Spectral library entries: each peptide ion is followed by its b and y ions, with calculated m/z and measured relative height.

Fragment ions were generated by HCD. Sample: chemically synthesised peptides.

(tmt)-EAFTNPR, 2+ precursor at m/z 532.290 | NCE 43
[175.119, 44] [y1]|[272.172, 75] [y2]|[359.213, 75] [b1]
[386.215, 14] [y3]|[430.250, 100] [b2]|[487.262, 14] [y4]
[577.318, 90] [b3]|[634.331, 36] [y5]|[678.366, 58] [b4]
[705.368, 68] [y6]|[792.409, 49] [b5]

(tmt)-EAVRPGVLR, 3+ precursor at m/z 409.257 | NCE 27
[175.119, 39] [y1]|[271.176, 31] [y5^2]|[288.203, 4] [y2]
[343.213, 92] [b4^2]|[349.227, 2] [y6^2]|[359.213, 10] [b1]
[387.271, 3] [y3]|[398.761, 2] [y7^2]|[420.250, 5] [b6^2]
[430.250, 34] [b2]|[434.280, 22] [y8^2]|[444.293, 9] [y4]
[469.785, 36] [b7^2]|[526.327, 53] [b8^2]|[529.318, 22] [b3]
[541.346, 100] [y5]|[867.552, 1] [y8]|[938.562, 1] [b7]

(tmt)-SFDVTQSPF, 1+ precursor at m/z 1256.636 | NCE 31
[263.139, 6] [y2]|[317.202, 9] [b1]|[350.171, 2] [y3]
[464.271, 8] [b2]|[579.298, 100] [b3]|[678.366, 43] [b4]
[779.414, 40] [b5]|[907.472, 56] [b6]|[994.504, 56] [b7]
[1091.557, 1] [b8]

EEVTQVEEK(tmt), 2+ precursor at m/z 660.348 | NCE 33
[259.092, 51] [b2]|[358.161, 17] [b3]|[376.276, 39] [y1]
[459.209, 6] [b4]|[505.318, 37] [y2]|[587.267, 12] [b5]
[634.361, 100] [y3]|[733.429, 75] [y4]|[861.488, 28] [y5]
[962.536, 32] [y6]